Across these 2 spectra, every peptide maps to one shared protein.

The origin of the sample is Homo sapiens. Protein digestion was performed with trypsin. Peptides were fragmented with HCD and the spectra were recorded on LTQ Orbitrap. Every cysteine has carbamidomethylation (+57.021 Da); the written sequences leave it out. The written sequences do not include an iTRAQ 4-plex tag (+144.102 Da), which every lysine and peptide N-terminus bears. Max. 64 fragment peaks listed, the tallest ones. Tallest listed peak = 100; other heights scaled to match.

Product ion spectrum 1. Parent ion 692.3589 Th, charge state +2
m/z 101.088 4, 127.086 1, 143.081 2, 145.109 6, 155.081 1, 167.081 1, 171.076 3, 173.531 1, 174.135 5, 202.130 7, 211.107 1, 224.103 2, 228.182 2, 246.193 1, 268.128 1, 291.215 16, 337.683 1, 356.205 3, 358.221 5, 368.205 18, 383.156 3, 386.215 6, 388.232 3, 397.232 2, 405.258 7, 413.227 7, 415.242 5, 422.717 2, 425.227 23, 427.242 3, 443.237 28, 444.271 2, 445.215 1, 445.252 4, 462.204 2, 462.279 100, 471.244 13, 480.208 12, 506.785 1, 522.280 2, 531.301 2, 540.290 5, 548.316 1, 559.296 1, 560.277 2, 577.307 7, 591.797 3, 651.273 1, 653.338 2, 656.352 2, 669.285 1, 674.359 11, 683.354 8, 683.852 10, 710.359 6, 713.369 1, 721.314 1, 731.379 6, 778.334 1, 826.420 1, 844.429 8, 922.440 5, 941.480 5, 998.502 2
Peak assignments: 291.215 (y1+ +K), 405.258 (y2+ +N), 462.279 (y3+ +G), 577.307 (y4+ +D), 674.359 (y5+ +P), 731.379 (y6+ +G), 844.429 (y7+ +P[Oxidation]), 422.717 (y7++), 941.480 (y8+ +P), 471.244 (y8++), 998.502 (y9+ +G), 591.797 (y11++ +PS), 202.130 (b1+ +G), 386.215 (b3+ +PS), 443.237 (b4+ +G), 540.290 (b5+ +P), 653.338 (b6+ +P[Oxidation]), 710.359 (b7+ +G), 922.440 (b9+ +PD), 388.232 (y2-NH3+), 444.271 (y3-H2O+), 445.252 (y3-NH3+), 559.296 (y4-H2O+), 560.277 (y4-NH3+), 656.352 (y5-H2O+), 713.369 (y6-H2O+), 826.420 (y7-H2O+), 368.205 (b3-H2O+), 425.227 (b4-H2O+), 522.280 (b5-H2O+), 174.135 (a1+), 358.221 (a3+), 415.242 (a4+), 683.354 (prec-H2O++), 683.852 (prec-NH3++), 127.086 (int(GP-CO)), 143.081 (int(P[Oxidation]G-CO)), 155.081 (int(GP)), 171.076 (int(P[Oxidation]G)), 211.107 (int(PP[Oxidation])), 268.128 (int(GPP[Oxidation])), 383.156 (int(P[Oxidation]GPD)), 480.208 (int(PP[Oxidation]GPD)), 145.109 (cleaved tag)
Plausible peptides: {"GPSGPP[Oxidation]GPDGNK": "good, 90%"}

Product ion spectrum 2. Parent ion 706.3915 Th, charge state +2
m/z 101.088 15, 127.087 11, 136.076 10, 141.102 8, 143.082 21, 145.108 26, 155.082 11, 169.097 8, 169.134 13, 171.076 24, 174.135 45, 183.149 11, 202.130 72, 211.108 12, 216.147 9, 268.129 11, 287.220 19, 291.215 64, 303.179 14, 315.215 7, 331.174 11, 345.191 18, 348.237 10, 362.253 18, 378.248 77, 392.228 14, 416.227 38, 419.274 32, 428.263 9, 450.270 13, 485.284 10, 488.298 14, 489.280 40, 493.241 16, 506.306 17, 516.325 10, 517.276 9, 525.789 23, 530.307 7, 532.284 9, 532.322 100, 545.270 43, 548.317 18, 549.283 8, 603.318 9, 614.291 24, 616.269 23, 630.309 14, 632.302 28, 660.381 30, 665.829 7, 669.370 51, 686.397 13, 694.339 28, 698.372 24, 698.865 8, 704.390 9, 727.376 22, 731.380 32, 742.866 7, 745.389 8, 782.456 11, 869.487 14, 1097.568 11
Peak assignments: 303.179 (y3+ +GAR), 532.284 (y6+ +GAT), 603.318 (y7+ +A), 731.380 (y9+ +GA), 1097.568 (y13+), 549.283 (y13++), 202.130 (b1+ +G), 315.215 (b2+ +I), 428.263 (b3+ +P[Oxidation]), 485.284 (b4+ +G), 174.135 (a1+), 287.220 (a2+), 145.108 (cleaved tag)
Plausible peptides: {"GIP[Oxidation]GPVGAAGATGAR": "good, 90%"}

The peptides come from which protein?
Collagen alpha-2(I) chain (COL1A2, P08123).

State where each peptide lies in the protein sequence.
GIPGPVGAAGATGAR (328-342), GPSGPPGPDGNK (610-621).

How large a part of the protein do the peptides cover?
Of the 1366 residues in the protein, the peptides cover 27, or 2%.